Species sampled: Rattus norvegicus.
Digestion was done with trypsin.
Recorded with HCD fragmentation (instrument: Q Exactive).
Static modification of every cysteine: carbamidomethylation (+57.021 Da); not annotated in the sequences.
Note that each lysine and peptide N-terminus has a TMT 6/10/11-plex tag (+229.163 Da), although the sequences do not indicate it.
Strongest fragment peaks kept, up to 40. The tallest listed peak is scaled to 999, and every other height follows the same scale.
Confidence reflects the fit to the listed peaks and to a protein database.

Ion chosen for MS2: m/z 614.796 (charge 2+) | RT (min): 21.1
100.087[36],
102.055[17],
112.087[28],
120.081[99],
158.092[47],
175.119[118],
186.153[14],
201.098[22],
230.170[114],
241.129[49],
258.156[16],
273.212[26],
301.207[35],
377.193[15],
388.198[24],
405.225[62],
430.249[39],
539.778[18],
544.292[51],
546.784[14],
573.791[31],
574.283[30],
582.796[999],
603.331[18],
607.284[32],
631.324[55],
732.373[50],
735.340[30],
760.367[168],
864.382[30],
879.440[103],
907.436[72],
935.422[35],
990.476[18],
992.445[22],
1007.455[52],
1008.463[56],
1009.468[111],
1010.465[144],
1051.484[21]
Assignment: AENSEFM[+15.9949]R - 99%
Modified residues: oxidation on M7
Chemical formula: C48[13C]4H82N13[15N]O18S
Theoretical neutral mass: 1227.5757 Da
Matched intensity: 75%
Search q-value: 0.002
Neutral mass: 1227.577 Da
Order not shown by the fragments: none
Assignments: p-CH4SO 2+ (582.796), b5 (760.367), y1 (175.119), whole tag (230.170), a6 (879.440), F immonium (120.081), b6 (907.436), y3-CH4SO (405.225), b4 (631.324), b3 (544.292), a5 (732.373), y1-NH3 (158.092), b2 (430.249), b1 (301.207), y7-CH4SO (864.382), y6-CH4SO (735.340), R-NH3 immonium (112.087), a1 (273.212), b7-CH4SO (990.476), a4 (603.331), E immonium (102.055), y2-CH4SO (258.156)